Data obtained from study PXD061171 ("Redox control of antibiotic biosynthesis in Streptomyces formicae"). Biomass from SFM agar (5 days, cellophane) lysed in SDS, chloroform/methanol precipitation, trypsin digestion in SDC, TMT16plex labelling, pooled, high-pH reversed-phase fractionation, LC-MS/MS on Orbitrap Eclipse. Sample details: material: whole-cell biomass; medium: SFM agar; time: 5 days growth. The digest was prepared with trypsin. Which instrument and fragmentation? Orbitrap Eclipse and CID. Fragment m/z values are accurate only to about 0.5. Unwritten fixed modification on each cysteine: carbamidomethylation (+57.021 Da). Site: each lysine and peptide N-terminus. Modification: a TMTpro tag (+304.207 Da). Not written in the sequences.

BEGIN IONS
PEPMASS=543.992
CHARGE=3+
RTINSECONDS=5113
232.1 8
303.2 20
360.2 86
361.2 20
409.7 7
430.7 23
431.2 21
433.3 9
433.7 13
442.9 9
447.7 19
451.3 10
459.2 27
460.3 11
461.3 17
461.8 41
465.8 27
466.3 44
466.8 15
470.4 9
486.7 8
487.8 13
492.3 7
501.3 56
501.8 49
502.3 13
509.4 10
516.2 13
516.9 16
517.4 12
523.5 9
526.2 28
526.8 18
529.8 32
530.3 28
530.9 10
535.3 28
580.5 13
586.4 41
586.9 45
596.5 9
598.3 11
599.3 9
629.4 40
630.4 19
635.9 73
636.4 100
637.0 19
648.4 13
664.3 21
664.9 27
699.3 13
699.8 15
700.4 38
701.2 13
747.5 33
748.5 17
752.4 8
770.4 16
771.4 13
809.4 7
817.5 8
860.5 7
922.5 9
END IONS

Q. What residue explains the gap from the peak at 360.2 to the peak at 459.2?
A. With a residue mass of 99.1, valine (V) matches the gap of 99.0.

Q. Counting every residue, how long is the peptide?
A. It contains 15 residues.

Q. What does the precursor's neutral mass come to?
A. Neutral mass = 3 × (m/z − 1.00728) = 1628.954 Da.

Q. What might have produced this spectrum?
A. AGEVVGLAGLVGAGR
Probability: 99%

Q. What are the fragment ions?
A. {"360.2": "y4", "635.9": "b11(2+)", "501.3": "b8(2+)", "586.4": "b10(2+)", "629.4": "y7", "700.4": "y8", "529.8": "b9(2+)", "664.9": "b12(2+)", "465.8": "b7(2+)", "459.2": "y5", "361.2": "y4+i", "303.2": "y3", "630.4": "y7+i", "699.8": "b13(2+)", "460.3": "y5+i", "433.3": "b2", "232.1": "y2", "817.5": "b6", "492.3": "b8-H2O(2+)"}

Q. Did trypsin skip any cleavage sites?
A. Zero.

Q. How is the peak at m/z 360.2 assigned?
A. m/z 360.2 is assigned as y4, that is, the last 4 residues (GAGR), charge 1+.